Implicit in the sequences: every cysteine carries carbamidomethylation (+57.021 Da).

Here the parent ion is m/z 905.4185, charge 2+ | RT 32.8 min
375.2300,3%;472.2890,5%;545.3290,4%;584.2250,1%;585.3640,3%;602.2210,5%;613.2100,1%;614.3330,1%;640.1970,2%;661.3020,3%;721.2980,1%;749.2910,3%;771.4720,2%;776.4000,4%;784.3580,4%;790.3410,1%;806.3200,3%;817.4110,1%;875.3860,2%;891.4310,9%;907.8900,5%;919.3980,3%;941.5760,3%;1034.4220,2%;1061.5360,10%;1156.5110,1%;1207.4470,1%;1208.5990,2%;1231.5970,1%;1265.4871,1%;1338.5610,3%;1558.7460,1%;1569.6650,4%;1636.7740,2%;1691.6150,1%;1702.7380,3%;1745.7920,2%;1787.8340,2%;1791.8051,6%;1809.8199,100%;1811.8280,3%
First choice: LEEDDFGIDCAGIVTR
Match probability: 99%
Alternatives: -
PTMs: only the fixed ones; Theoretical neutral mass: 1808.8251 Da; Precursor mass error: -1.5 ppm; Matched intensity: 73%; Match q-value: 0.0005; Source protein: Polyketide synthase (PDIGIT_LOCUS2451, A0A9W4U5Z2); Residues: 1880-1895; Organism: Periconia digitata
Peak annotations:
375.23,y3+
545.33,y5+
776.40,y7+
891.43,y8+
1061.54,y10+
1208.60,y11+
784.36,y14++
602.22,b5+
749.29,b6+
806.32,b7+
919.40,b8+
1034.42,b9+
1265.49,b11+
584.23,b5-H2O+
721.30,a6+
1809.82,precursor+

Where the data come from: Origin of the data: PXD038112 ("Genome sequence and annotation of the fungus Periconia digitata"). The origin of the sample is Periconia digitata. The sample: strain: Y3 (CNCM I-4278); material: mycelium. The protein sample was treated with trypsin for digestion. Analysis was carried out on timsTOF Pro.